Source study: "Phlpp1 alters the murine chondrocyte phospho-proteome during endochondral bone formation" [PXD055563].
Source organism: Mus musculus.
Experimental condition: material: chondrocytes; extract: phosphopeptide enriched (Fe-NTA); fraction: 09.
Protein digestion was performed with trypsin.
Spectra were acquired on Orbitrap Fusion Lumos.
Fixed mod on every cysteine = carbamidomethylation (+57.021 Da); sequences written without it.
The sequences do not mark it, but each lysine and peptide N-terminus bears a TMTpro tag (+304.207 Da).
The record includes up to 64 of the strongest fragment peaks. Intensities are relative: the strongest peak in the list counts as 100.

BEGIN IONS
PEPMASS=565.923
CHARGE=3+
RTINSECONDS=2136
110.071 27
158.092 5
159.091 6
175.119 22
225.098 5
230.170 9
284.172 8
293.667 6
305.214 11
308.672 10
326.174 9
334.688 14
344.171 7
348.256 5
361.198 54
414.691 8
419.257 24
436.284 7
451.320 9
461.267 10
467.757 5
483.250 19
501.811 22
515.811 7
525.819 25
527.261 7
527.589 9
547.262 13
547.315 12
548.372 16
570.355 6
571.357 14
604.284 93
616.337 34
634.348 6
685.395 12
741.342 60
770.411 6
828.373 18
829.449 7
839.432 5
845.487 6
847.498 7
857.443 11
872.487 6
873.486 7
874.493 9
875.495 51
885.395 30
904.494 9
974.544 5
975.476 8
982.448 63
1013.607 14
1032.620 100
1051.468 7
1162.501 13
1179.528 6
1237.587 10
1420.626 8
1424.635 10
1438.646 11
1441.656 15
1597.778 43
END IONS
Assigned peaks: 110.071 = imm(H); 158.092 = y1-NH3; 159.091 = imm(W); 175.119 = y1; 225.098 = internal-SH; 305.214 = whole tag; 344.171 = y2-NH3; 361.198 = y2; 414.691 = y7 2+; 419.257 = b1; 547.262 = y4; 547.315 = b2; 604.284 = y5; 616.337 = b3-H3PO4; 741.342 = y6; 770.411 = b5-H3PO4; 828.373 = y7; 857.443 = b6-H3PO4; 885.395 = y8; 982.448 = y9; 1051.468 = y10-H3PO4; 1179.528 = y11-H3PO4; 1237.587 = b10-H3PO4
Ranking:
1) NQS[Phospho]PGSHGGEWR (confidence 99%)
Elemental formula: C62[13C]7H104N21[15N]2O25P | Calculated monoisotopic mass: 1694.7487 Da | Intensity explained: 48% | Cleavages seen: 10 of 11 | Protein match: Starch-binding domain-containing protein 1 (Stbd1, Q8C7E7) | Organism: Mus musculus | Observed mass: 1694.747 Da | Order taken from the database: G9-E10